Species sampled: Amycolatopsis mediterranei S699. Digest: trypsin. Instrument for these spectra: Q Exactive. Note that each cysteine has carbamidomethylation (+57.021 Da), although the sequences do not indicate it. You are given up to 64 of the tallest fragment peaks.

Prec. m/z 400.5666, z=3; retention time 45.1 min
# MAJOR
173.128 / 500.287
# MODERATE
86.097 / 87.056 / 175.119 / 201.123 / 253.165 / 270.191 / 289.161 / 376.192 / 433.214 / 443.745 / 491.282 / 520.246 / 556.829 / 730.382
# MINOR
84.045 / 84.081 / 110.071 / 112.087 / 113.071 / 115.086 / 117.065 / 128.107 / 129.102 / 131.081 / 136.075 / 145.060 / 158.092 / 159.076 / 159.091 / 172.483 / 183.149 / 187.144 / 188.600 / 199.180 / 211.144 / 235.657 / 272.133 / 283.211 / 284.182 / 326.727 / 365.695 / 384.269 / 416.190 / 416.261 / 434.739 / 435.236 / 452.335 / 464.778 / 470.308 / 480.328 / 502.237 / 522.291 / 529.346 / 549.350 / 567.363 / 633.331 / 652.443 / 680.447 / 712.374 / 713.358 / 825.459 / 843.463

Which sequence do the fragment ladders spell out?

The neutral mass of the precursor (m/z 400.5666, 3+) is 1198.678 Da.

y series read C-terminus first; origin at water plus a proton (19.018):
y1 175.119: +156.101 = R
y? 289.161: +114.042 = perhaps N, or G + G
y? 376.192: +87.031 = S
y? 433.214: +57.022 = G
y? 520.246: +87.032 = S
y? 633.331: +113.085 = L/I
y? 730.382: +97.051 = P
Final y -> MH+: 469.30 = an unread stretch

Here is the b series, read from the N-terminus and starting from a proton (1.007):
b2 201.123: +200.116 = possibly L/I + S, or T + V
b4 470.308: +269.185 = possibly L/I + R
b5 567.363: +97.055 = P
b6 680.447: +113.084 = L/I

That gives (200.116 Da)(269.185 Da)PLSGS(114.042 Da)R; these steps do not settle the rest. L stands for leucine or isoleucine, which have the same mass.

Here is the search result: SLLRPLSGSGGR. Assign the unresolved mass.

- SL: calculated 200.116, observed 200.116
- LR: calculated 269.185, observed 269.185
- GG: calculated 114.043, observed 114.042
Its calculated mass is 1198.678 Da, and the precursor gives 1198.678.

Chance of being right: 99%
Ions assigned: 86.10 imm(L/I), 112.09 imm(R-17), 117.07 internal SG-28, 145.06 internal SG, 158.09 y1-17, 173.13 a2, 175.12 y1, 183.15 internal PL-28, 188.60 y4^2, 201.12 b2, 211.14 internal PL, 235.66 b4^2, 270.19 internal LR, 272.13 y3-17, 284.18 b5^2, 289.16 y3, 365.70 y8^2, 376.19 y4, 416.19 y5-17, 433.21 y5, 434.74 y9-18^2, 435.24 y9-17^2, 443.75 y9^2, 470.31 b4, 480.33 internal LLRP, 491.28 y10-18^2, 500.29 y10^2, 502.24 y6-18, 520.25 y6, 549.35 b5-18, 556.83 y11^2, 567.36 b5, 633.33 y7, 680.45 b6, 712.37 y8-18, 713.36 y8-17, 730.38 y8